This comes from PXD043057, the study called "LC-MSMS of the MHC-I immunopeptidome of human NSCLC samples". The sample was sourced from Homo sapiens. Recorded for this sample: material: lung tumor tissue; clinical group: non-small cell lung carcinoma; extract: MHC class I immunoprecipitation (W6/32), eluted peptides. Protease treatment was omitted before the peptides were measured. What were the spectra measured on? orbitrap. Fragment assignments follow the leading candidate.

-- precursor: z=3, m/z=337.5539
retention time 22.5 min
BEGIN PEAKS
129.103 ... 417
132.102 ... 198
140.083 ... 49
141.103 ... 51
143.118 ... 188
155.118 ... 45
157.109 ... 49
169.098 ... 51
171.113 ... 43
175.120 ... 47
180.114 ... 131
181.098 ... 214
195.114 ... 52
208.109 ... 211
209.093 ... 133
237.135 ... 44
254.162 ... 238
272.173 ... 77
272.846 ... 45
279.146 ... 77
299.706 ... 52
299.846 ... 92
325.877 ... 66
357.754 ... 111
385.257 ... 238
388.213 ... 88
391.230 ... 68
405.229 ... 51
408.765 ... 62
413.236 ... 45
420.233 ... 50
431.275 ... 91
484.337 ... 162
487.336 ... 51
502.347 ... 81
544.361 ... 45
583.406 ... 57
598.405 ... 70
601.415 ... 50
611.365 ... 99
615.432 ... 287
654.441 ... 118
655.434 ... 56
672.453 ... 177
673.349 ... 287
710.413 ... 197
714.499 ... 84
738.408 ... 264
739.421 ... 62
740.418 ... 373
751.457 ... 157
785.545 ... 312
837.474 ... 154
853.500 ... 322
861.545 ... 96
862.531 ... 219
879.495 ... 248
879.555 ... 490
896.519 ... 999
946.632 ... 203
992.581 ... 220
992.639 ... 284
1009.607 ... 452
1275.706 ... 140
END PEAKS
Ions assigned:
  132.10 y1+ +L
  487.34 y4+ +RAK
  615.43 y5+ +K
  714.50 y6+ +V
  357.75 y6++
  785.55 y7+ +A
  751.46 b7+
  879.56 b8+ +K
  598.41 y5-NH3+
  299.71 y5-NH3++
  208.11 b2-H2O+
  209.09 b2-NH3+
  279.15 b3-H2O+
  861.55 b8-H2O+
  862.53 b8-NH3+
  431.28 b8-H2O++
  484.34 internal KRAK
Candidate sequences:
1) QPAVKRAKL (prob. 99%)
Molecular formula: C45H83N15O11; Matched intensity: 27%; Backbone bonds with an ion: 6 of 8; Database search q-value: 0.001; Protein match: General transcription factor IIH subunit 1 (GTF2H1, P32780); Observed mass: 1009.640 Da; Stretches of unproven order: Q1-P2, R6-A7